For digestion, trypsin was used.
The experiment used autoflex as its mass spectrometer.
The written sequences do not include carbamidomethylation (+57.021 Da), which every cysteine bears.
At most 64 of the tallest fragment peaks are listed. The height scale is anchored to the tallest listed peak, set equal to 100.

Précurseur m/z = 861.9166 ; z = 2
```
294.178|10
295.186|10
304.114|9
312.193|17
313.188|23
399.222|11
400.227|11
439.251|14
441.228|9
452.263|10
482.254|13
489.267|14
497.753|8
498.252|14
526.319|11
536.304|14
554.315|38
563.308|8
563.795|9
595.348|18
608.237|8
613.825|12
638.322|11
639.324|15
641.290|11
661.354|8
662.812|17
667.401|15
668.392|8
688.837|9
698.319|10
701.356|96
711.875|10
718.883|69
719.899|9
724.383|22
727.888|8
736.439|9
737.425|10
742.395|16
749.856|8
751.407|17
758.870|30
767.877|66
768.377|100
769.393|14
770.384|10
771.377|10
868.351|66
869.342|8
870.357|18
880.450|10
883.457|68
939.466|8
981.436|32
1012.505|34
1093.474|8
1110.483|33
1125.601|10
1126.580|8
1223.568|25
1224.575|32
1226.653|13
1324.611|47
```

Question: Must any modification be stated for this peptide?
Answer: Affirmative: phosphorylation on S9.

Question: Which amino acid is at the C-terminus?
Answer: Arginine, i.e. R.

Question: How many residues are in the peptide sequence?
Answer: 15 residues.

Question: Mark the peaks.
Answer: int TPL (312.193); b4 (399.222); b5-H2O (482.254); int PLTLE (554.315); b6-H2O (595.348); y11-H3PO4^2+ (613.825); y11^2+ (662.812); int PLTLEI (667.401); y6 (701.356); y13-H3PO4^2+ (718.883); b7-H2O (724.383); b7 (742.395); y13-H2O^2+ (758.870); y13^2+ (767.877); y13^2+ 13C (768.377); y7-H3PO4 (770.384); y7 (868.351); y8-H3PO4 (883.457); y8 (981.436); y9-H3PO4 (1012.505); y9 (1110.483); y10 (1223.568); y10 13C (1224.575); y11 (1324.611)

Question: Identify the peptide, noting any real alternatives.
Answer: STPLTLEIS[Phospho]PDNSLR
Est. probability: 99%

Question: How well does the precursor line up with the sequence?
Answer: Theoretical m/z = 861.9191, thus error = -2.9 ppm.

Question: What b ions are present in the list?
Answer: b4 and b7.

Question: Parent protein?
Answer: E3 ubiquitin-protein ligase PDZRN3 (PDZRN3, Q9UPQ7), residues 766 to 780.

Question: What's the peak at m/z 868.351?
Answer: What appears at m/z 868.351 is y7, namely the last 7 residues (SPDNSLR), charge 1+.